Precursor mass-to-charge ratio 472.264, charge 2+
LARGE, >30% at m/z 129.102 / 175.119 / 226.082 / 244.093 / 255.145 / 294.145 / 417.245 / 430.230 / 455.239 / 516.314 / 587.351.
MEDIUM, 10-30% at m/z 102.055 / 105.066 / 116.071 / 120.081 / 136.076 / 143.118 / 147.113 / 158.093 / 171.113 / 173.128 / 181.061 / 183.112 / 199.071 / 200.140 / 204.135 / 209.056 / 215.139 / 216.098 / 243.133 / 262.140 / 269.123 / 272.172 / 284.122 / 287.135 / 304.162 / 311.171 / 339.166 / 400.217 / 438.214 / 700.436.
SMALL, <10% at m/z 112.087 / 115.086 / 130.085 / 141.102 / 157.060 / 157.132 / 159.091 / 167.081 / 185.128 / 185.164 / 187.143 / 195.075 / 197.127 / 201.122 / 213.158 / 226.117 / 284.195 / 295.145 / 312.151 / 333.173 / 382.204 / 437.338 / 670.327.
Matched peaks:
* 102.055 = a1
* 112.087 = imm R-NH3
* 143.118 = AV-CO internal
* 157.132 = IA-CO internal
* 158.093 = y1-NH3
* 171.113 = AV internal
* 175.119 = y1
* 185.128 = IA internal
* 185.164 = VL-CO internal
* 213.158 = VL internal
* 215.139 = LE-CO internal
* 216.098 = a2
* 226.082 = b2-H2O
* 243.133 = LE internal
* 244.093 = b2
* 284.195 = IAV internal
* 287.135 = y2-NH3
* 304.162 = y2
* 339.166 = b3-H2O
* 400.217 = y3-NH3
* 417.245 = y3
* 516.314 = y4
* 587.351 = y5
* 700.436 = y6
Peptide candidates:
- ENIAVLER [99%]
Elemental formula: C40H70N12O14
Theoretical neutral mass: 942.5134 Da
Backbone bonds with an ion: 6 of 7
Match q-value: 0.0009
Protein's organism: Drosophila melanogaster
Neutral mass: 942.513 Da
Residues whose order the peaks leave open: E1-N2

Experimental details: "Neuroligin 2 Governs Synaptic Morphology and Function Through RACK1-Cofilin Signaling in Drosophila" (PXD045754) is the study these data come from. The analysed material came from Drosophila melanogaster. Experimental condition: extract: affinity pull-down. Digestion was done with trypsin. Which instrument and fragmentation? Q Exactive and HCD.